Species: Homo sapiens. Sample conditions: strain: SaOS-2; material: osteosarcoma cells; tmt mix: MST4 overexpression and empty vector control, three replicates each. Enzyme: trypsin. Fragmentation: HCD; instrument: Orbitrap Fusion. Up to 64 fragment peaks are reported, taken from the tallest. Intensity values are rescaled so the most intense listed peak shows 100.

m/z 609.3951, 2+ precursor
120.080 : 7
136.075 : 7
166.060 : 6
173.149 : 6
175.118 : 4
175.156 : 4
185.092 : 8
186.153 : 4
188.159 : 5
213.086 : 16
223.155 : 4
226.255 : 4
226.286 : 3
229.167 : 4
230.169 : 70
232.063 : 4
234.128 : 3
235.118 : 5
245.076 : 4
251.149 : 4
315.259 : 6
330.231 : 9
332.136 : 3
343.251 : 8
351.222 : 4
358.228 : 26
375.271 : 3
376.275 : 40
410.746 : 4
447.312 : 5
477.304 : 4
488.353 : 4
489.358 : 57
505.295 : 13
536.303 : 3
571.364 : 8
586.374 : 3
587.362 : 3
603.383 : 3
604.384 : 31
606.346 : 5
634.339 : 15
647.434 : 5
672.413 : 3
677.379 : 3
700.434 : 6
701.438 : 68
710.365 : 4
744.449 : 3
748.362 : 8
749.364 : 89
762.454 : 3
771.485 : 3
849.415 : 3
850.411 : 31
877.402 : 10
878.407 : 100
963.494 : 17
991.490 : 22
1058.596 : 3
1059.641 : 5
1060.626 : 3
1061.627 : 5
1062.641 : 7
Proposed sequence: (tmt)-LIDTVAK(tmt), good
Elemental formula: C50[13C]8H102N10[15N]2O15
Theoretical neutral mass: 1216.7797 Da
Bonds covered: 6 of 6
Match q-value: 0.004
Protein match: Exocyst complex component 6B (EXOC6B, Q9Y2D4)
Position in protein: 794-800
Protein's organism: Homo sapiens
Residues the ladder does not order: none
Assigned peaks: 230.169 is tag ion, 315.259 is a1, 343.251 is b1, 376.275 is y1, 447.312 is y2, 571.364 is b3, 647.434 is y4, 672.413 is b4, 744.449 is y5-H2O, 762.454 is y5, 771.485 is b5